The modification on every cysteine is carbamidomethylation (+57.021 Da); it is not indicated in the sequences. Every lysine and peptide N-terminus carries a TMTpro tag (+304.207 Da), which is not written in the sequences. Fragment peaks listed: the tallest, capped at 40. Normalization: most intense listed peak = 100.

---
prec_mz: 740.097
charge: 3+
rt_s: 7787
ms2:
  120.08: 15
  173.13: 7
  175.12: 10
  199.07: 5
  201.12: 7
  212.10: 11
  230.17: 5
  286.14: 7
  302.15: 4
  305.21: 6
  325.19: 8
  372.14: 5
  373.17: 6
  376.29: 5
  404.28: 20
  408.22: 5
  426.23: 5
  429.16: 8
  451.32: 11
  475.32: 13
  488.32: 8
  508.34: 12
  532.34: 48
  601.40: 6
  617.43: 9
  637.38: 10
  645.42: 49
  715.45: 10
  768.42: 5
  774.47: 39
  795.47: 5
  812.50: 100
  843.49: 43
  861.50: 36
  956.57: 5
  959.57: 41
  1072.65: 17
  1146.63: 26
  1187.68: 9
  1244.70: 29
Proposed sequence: VAGLESLGDLFPNLTVIR, almost certain, 99%
Mods: only the fixed ones
Intensity explained: 90%
Bonds covered: 15 of 17
Protein's organism: Mus musculus
Observed mass: 2217.269 Da
Residues whose order the peaks leave open: T15-I17
Peak annotations:
- immonium F, 120.08
- int SL-CO, 173.13
- y1, 175.12
- int SL, 201.12
- int PN, 212.10
- int LGD, 286.14
- intact tag, 305.21
- int PNL, 325.19
- int SLGD, 373.17
- a1, 376.29
- b1, 404.28
- int PNLT, 426.23
- b2, 475.32
- y4, 488.32
- b3, 532.34
- y5, 601.40
- a4, 617.43
- b4, 645.42
- y6, 715.45
- b5, 774.47
- y7-NH3, 795.47
- y7, 812.50
- b6-H2O, 843.49
- b6, 861.50
- b7-H2O, 956.57
- y8, 959.57
- y9, 1072.65
- b9, 1146.63
- y10, 1187.68
- y11, 1244.70

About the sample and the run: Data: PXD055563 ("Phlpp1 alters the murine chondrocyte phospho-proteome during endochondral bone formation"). The sample was obtained from Mus musculus. Sample details: material: chondrocytes; extract: total protein (unenriched); fraction: 08. The sample was digested using trypsin. Tandem mass spectra were obtained on Orbitrap Fusion Lumos.